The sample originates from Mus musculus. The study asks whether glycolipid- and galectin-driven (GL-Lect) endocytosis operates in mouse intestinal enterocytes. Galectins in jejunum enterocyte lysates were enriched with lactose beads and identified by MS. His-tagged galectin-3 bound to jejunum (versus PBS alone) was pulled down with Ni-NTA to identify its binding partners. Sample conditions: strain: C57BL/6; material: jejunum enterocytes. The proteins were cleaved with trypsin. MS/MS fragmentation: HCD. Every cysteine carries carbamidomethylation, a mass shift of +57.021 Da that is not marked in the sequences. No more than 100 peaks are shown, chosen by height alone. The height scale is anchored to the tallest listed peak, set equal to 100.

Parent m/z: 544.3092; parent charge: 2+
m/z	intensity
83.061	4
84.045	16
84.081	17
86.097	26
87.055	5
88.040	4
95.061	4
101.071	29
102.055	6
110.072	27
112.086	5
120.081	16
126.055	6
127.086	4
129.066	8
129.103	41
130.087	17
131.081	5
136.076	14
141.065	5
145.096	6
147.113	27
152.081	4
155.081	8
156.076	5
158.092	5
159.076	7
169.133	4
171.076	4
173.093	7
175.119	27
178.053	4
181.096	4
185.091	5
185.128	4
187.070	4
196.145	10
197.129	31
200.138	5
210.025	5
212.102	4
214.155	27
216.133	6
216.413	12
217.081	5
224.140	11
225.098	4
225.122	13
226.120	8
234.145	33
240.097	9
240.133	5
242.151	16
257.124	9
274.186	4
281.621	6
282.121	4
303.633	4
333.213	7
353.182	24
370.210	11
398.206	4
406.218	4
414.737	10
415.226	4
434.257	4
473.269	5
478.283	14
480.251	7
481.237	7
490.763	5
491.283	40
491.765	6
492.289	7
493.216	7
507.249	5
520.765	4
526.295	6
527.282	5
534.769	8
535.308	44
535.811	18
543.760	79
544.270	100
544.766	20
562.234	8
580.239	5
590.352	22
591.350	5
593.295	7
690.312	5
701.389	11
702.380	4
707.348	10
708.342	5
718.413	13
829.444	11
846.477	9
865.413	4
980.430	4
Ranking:
1) QLQQVGTVSK [very strong]
Molecular formula: C46H82N14O16
Calculated monoisotopic mass: 1086.6033 Da
Cleavages seen: 8 of 9
Species: Mus musculus
Measured neutral mass: 1086.604 Da
Order not shown by the fragments: Q1-L2
Annotated peaks: [(147.113, "y1"), (234.145, "y2"), (333.213, "y3"), (434.257, "y4"), (491.283, "y5"), (590.352, "y6"), (718.413, "y7"), (846.477, "y8"), (242.151, "b2"), (370.210, "b3"), (129.103, "y1-H2O"), (130.087, "y1-NH3"), (216.133, "y2-H2O"), (473.269, "y5-H2O"), (701.389, "y7-NH3"), (829.444, "y8-NH3"), (414.737, "y8-H2O++"), (415.226, "y8-NH3++"), (224.140, "b2-H2O"), (225.122, "b2-NH3"), (353.182, "b3-NH3"), (481.237, "b4-NH3"), (101.071, "a1"), (214.155, "a2"), (535.308, "parent-H2O++"), (131.081, "internal GT-CO"), (141.065, "internal GT-H2O"), (159.076, "internal GT"), (257.124, "internal QQ"), (84.045, "imm. Q-NH3"), (84.081, "imm. K-NH3"), (86.097, "imm. L/I"), (492.289, "y5 isotope"), (535.811, "parent-H2O++ isotope")]
Further peaks fit a co-eluting peptide: HSGPNSADSANDGFVR, charge 3, m/z 544.24; its peaks: y1 175.119, b2 225.098, y2 274.186, b3 282.121, b5 493.216, y6 707.348, y8 865.413